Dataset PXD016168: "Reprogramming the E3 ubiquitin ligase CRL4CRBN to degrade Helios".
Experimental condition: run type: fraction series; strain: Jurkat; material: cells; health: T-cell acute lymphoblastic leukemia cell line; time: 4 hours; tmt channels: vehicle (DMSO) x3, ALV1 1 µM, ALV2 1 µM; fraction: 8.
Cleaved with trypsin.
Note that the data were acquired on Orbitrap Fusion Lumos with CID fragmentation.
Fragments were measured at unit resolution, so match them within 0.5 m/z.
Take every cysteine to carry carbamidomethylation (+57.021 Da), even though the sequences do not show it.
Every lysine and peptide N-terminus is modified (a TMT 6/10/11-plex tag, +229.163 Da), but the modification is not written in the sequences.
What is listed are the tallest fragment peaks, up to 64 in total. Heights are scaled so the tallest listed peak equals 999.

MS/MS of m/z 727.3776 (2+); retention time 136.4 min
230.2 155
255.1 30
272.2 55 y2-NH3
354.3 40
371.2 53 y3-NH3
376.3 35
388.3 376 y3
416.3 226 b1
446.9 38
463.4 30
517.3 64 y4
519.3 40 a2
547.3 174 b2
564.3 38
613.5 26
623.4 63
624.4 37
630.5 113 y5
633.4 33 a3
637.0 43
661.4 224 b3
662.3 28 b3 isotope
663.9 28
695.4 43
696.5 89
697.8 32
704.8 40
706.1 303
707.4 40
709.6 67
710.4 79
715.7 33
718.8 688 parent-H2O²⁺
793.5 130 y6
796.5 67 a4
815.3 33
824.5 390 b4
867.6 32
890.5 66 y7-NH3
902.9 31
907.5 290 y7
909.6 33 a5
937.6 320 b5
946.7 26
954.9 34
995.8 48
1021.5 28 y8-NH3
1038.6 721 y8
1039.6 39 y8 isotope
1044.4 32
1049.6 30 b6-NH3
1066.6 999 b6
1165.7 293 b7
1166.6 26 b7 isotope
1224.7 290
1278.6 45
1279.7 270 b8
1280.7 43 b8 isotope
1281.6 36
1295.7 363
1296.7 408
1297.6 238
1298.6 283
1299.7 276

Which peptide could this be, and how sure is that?
WMNYLEVNR
Posterior probability: 0.99

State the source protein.
Long-chain-fatty-acid--CoA ligase 4 (ACSL4, O60488), residues 125 to 133.

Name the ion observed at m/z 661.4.
m/z 661.4 corresponds to b3, i.e. the first 3 residues (WMN), charge 1+.

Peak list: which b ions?
b1, b2, b3, b4, b5, b6, b7 and b8.